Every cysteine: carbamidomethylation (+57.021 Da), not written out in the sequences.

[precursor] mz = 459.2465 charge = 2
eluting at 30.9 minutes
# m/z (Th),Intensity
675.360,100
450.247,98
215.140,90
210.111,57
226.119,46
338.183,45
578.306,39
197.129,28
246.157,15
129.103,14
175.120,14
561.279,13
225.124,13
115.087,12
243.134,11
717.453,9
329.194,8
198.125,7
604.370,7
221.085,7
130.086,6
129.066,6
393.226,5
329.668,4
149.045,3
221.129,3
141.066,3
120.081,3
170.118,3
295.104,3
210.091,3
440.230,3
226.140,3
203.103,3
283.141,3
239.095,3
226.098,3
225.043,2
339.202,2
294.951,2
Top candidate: ELPQGFAR
Assignment confidence: confident
Modifications: none
Calculated monoisotopic mass: 916.4767 Da
Bonds covered: 6 of 7
Order taken from the database: E1-L2
Peak labels: [(175.12, "y(1)"), (246.16, "y(2)"), (393.23, "y(3)"), (450.25, "y(4)"), (578.31, "y(5)"), (675.36, "y(6)"), (338.18, "y(6)++"), (243.13, "b(2)"), (561.28, "y(5)-NH3"), (329.67, "y(6)-NH3++"), (225.12, "b(2)-H2O"), (215.14, "a(2)"), (198.13, "PQ-CO internal"), (226.12, "PQ internal"), (283.14, "PQG internal"), (339.20, "LPQ internal"), (120.08, "F immonium")]

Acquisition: The sample is from Homo sapiens. Fragment ions were generated by HCD.